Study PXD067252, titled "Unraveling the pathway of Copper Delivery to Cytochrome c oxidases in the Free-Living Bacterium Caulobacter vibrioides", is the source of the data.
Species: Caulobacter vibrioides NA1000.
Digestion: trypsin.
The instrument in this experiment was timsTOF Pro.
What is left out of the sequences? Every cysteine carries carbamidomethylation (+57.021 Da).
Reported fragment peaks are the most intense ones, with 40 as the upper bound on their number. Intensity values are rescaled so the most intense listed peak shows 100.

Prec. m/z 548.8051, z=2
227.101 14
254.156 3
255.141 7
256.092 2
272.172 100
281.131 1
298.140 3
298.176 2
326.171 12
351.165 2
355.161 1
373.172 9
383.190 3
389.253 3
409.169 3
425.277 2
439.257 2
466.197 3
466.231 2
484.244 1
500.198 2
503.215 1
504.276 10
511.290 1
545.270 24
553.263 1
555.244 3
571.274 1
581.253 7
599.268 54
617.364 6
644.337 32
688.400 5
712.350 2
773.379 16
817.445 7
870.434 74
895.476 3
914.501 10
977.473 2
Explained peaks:
227.101	PE internal
272.172	y2
326.171	PEV internal
373.172	VGTD internal
383.190	PEVG internal
439.257	LPEV internal
484.244	PEVGT internal
545.270	y5
599.268	PEVGTD internal
644.337	y6
773.379	y7
870.434	y8
Putative peptide: ILPEVGTDPR
Reliability: almost certain, 99%
PTMs: none | Formula: C48H81N13O16 | Calculated mass: 1095.5924 Da | Precursor mass error: +2.9 ppm | Source protein: Isoleucine--tRNA ligase (ileS, Q9AAA5) | Protein positions: 940-949 | Organism: Caulobacter vibrioides | Measured neutral mass: 1095.596 Da